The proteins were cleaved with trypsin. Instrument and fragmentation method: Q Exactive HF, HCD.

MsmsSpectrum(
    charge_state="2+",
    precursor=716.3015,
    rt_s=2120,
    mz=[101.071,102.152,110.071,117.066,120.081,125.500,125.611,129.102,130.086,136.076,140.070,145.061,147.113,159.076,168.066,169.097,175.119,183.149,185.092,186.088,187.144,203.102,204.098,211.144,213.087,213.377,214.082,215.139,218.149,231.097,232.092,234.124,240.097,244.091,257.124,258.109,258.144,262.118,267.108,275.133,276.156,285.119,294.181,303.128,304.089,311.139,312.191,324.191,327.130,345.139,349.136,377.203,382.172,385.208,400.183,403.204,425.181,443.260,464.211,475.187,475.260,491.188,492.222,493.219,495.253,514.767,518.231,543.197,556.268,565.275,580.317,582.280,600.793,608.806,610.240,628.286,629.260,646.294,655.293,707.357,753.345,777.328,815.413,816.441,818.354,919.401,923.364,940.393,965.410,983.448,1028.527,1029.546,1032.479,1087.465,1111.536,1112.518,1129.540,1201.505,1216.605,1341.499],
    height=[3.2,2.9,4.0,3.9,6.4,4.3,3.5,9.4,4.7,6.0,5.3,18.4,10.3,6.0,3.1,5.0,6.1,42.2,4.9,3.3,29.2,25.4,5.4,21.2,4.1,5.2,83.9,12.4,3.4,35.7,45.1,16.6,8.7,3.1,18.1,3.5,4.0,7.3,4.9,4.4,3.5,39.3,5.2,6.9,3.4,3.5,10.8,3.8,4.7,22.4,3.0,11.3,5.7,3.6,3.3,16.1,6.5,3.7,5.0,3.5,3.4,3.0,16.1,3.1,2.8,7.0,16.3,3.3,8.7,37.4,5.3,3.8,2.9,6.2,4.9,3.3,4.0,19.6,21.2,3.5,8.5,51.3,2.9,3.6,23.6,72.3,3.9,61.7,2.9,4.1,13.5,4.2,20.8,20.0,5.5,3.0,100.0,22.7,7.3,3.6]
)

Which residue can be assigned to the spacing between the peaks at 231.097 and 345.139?
The gap amounts to 114.042; the matching residue is asparagine (N) at residue mass 114.043.

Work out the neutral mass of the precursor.
Evaluating 2 × (m/z − 1.00728) gives 1430.588 Da.

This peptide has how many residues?
Residue count: 11.

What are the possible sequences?
TENFYMQDNNR
Match confidence: 0.99

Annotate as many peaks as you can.
immonium Q (101.071); immonium F (120.081); immonium Y (136.076); y_1 (175.119); a_2 (203.102); b_2-H2O (213.087); b_2 (231.097); b_3-H2O (327.130); b_3 (345.139); y_3 (403.204); NFY internal (425.181); b_4-NH3 (475.187); y_4 (518.231); y_5-H2O (628.286); y_5-NH3 (629.260); y_5 (646.294); y_6 (777.328); y_7-NH3 (923.364); y_7 (940.393); y_8 (1087.465); y_9 (1201.505)
Probably co-isolated: SGSAPITYYDTEK (2+), giving b_2 (145.061); y_1 (147.113); b_3 (232.092); y_2 (276.156); b_4 (303.128); y_3 (377.203); b_5 (400.183); y_5 (655.293); y_6 (818.354); y_7 (919.401); y_9 (1129.540)